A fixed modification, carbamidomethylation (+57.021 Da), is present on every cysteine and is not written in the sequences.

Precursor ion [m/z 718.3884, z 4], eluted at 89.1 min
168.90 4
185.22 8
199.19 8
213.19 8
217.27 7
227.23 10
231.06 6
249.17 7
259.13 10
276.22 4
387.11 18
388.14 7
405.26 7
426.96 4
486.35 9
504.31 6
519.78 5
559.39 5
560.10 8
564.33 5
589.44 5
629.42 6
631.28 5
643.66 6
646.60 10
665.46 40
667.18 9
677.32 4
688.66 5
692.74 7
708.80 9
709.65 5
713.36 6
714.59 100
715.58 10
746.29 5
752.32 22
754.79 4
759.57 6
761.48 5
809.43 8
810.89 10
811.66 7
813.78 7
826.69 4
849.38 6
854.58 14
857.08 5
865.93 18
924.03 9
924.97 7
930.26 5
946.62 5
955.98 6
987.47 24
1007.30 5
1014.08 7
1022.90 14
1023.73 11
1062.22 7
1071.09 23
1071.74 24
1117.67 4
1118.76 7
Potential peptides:
* EFQVLLPANELEDRLNTELSNIKGK 99%
Modified residues: none
Mass error: +2.1 ppm
Backbone bonds with an ion: 10 of 24
From protein: Trigger factor (tig, A9W5F4)
Protein positions: 14-38
Peak identities: 714.59 [y19+++], 987.47 [y17++], 1071.09 [y19++], 752.32 [y20+++], 387.11 [b3-H2O], 865.93 [y15++ or y23+++], 1022.90 [y18++], 259.13 [b2-H2O], 646.60 [y6], 486.35 [b4-H2O or y9-H2O++], 809.43 [b7-H2O or y14++], 405.26 [b3], 249.17 [a2], 504.31 [b4], 629.42 [y6-NH3], 713.36 [b6-NH3], 759.57 [y7], 559.39 [y5], 930.26 [y16++]

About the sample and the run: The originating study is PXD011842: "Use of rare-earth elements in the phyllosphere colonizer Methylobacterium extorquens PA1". Sample: Methylorubrum extorquens PA1. Recorded for this sample: strain: PA1; material: bacterial cells; setting: in planta (Arabidopsis thaliana phyllosphere). Protease: trypsin. The instrument in this experiment was Orbitrap Fusion; ions were fragmented by HCD. MS2 resolution: low (0.5 m/z tolerance).